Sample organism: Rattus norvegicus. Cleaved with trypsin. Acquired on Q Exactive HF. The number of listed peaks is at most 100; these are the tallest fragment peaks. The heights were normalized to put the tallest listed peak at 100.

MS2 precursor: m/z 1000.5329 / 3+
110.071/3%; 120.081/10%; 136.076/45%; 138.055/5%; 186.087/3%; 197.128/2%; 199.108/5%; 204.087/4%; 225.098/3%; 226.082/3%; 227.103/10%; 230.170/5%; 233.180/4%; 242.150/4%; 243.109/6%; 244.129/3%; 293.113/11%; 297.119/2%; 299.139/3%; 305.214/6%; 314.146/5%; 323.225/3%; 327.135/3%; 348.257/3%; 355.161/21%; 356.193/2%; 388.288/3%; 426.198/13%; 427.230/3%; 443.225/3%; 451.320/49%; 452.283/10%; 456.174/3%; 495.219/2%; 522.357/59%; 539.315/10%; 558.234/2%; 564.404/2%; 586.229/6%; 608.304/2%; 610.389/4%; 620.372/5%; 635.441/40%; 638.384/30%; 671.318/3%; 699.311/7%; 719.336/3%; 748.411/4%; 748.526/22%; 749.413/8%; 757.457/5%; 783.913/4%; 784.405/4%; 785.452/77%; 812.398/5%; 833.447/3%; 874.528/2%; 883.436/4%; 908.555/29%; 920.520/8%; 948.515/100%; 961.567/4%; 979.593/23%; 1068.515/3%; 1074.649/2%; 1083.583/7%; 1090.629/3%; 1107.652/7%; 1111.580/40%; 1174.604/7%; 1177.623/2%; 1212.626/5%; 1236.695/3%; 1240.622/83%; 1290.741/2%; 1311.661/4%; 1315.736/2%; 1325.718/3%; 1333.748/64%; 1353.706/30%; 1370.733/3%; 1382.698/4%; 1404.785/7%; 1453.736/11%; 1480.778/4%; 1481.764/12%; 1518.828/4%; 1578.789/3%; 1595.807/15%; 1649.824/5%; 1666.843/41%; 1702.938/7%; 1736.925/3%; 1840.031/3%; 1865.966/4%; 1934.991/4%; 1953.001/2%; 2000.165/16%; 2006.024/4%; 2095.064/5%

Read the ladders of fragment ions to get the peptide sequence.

In neutral form, the 3+ precursor at m/z 1000.5329 has a mass of 2998.577 Da.

Stepping through the y ions from the C-terminus, beginning from water plus a proton (19.018):
y1 451.320: +432.302 = K(+304.21)
y2 522.357: +71.037 = A
y3 635.441: +113.084 = L/I
y4 748.526: +113.085 = L/I
y5 908.555: +160.029 = C(+57.02)
y6 979.593: +71.038 = A
y7 1107.652: +128.059 = Q
y8 1236.695: +129.043 = E
y9 1333.748: +97.053 = P
y10 1404.785: +71.037 = A
y11 1518.828: +114.043 = N
Spacing between the final y ion and MH+: 1480.76 = an unresolved gap

We read the b series from the N-terminus, starting from a proton (1.007):
b1 452.283: +451.276 = F with the terminal +304.21
b2 539.315: +87.032 = S
b3 638.384: +99.069 = V
b4 785.452: +147.068 = F
b5 948.515: +163.063 = Y
b6 1111.580: +163.065 = Y
b7 1240.622: +129.042 = E
b8 1353.706: +113.084 = L/I
b9 1481.764: +128.058 = Q
b10 1595.807: +114.043 = N
b11 1666.843: +71.036 = A

The spectrum is assigned to (tmtpro)-FSVFYYEIQNAPEQAC(cam)LLAK(tmtpro), calculated mass 2998.576 Da. The masses do not tell L from I, so that choice is not read from the ladders.

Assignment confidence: 0.99
Marked peaks:
- 451.32: y1
- 522.36: y2
- 635.44: y3
- 748.53: y4
- 908.56: y5
- 979.59: y6
- 1107.65: y7
- 1236.70: y8
- 1333.75: y9
- 1404.79: y10
- 1518.83: y11
- 452.28: b1
- 539.32: b2
- 638.38: b3
- 785.45: b4
- 948.52: b5
- 1111.58: b6
- 1240.62: b7
- 1353.71: b8
- 1481.76: b9
- 1595.81: b10
- 1666.84: b11
- 1090.63: y7-NH3
- 1315.74: y9-H2O
- 620.37: b3-H2O
- 1578.79: b10-NH3
- 1649.82: b11-NH3
- 610.39: a3
- 757.46: a4
- 920.52: a5
- 1083.58: a6
- 1212.63: a7
- 1325.72: a8
- 186.09: int NA
- 199.11: int PE-CO
- 227.10: int PE
- 242.15: int IQ
- 243.11: int QN
- 293.11: int YE
- 299.14: int YY-CO
- 314.15: int QNA
- 327.14: int YY
- 355.16: int PEQ
- 356.19: int IQN
- 426.20: int APEQ
- 427.23: int IQNA
- 456.17: int YYE
- 586.23: int PEQAC(cam)
- 699.31: int PEQAC(cam)L
- 120.08: immonium F
- 136.08: immonium Y
- 305.21: cleaved tag